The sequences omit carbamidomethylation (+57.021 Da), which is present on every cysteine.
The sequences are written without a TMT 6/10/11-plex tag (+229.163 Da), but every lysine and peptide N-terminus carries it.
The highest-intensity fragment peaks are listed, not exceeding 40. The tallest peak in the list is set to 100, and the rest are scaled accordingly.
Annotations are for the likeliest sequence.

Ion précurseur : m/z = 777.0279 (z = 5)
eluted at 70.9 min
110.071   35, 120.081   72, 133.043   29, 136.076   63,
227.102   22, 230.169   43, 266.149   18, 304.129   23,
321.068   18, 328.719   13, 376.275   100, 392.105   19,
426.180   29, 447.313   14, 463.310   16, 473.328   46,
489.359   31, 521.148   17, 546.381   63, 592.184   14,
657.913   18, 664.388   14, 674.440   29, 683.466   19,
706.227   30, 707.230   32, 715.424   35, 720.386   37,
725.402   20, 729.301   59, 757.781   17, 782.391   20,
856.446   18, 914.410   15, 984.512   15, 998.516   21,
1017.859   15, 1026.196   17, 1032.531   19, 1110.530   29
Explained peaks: {"376.275": "y(1)", "489.359": "y(2)", "546.381": "y(3)", "674.440": "y(4)", "782.391": "b(4)", "1110.530": "b(7)", "998.516": "b(20)(3+)", "120.081": "imm F", "230.169": "whole tag"}
Best match: FFEEVNDPAKNDALEKVEDDTLQGLK, probable
Modified residues: only the fixed ones | Formula: C162[13C]16H282N36[15N]4O55 | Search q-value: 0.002 | Species: Mus musculus | Observed mass: 3880.103 Da | Order not fixed by the main ion series: F1-E4, V5-D7, P8-D20, T21-L22

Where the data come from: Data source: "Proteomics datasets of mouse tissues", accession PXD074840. Taxonomy: Mus musculus. Sample conditions: strain: C57BL/6N; sex: male and female mixed in TMT set. Cleaved with trypsin. Fragmentation: HCD; instrument: Orbitrap Exploris 240.